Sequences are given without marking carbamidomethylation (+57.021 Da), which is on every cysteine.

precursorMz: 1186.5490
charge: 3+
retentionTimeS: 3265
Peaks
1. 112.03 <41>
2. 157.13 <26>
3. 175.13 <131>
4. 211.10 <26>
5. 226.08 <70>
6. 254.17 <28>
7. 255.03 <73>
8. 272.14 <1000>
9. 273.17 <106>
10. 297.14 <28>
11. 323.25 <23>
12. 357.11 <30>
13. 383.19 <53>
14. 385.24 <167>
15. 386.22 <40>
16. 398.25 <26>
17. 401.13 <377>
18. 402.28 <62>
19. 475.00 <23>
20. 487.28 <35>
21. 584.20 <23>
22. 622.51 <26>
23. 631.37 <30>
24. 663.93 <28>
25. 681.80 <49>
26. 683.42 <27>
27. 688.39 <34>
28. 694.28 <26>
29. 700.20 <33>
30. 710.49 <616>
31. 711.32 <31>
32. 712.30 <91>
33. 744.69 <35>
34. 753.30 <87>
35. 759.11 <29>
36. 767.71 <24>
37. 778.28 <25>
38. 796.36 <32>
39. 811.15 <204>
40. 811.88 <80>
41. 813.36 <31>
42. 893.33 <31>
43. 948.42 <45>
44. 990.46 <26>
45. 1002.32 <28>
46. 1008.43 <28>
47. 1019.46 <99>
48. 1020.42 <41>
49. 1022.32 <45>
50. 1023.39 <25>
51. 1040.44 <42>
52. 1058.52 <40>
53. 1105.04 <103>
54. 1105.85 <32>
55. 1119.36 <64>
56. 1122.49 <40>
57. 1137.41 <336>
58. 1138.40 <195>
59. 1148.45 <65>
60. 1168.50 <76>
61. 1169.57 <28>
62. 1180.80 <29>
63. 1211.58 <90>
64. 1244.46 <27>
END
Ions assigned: 157.13 [y1-H2O], 175.13 [y1], 211.10 [b2-H2O], 254.17 [y2-H2O], 272.14 [y2], 383.19 [y3-H2O], 385.24 [b3], 386.22 [b3 iso1], 401.13 [y3], 402.28 [y3 iso1], 710.49 [y13^2+], 712.30 [y6], 811.88 [y15^2+], 893.33 [b8], 948.42 [y8-NH3], 1019.46 [y9-NH3], 1020.42 [y9-NH3 iso1], 1022.32 [b9], 1023.39 [b9 iso1], 1137.41 [b10], 1138.40 [b10 iso1]
Best hit: EVRPPAGWEDPNGTNNSDSN[+0.9840]GTPQAPRPVDEPR
Confidence: outside chance, 35%
Not ruled out: EVRPPAGWEDPN[+0.9840]GTNNSDSNGTPQAPRPVDEPR [outside chance, 5%]; another sequence or form [uncertain, 60%]

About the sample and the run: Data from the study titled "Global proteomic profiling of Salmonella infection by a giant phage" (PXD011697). Species: Salmonella phage SPN3US. The sample: material: cells; medium: M9CA medium with glucose. Protein digestion was performed with trypsin. Acquisition was done on Orbitrap Fusion Lumos. Fragment masses are of low resolution, good to about 0.5 m/z.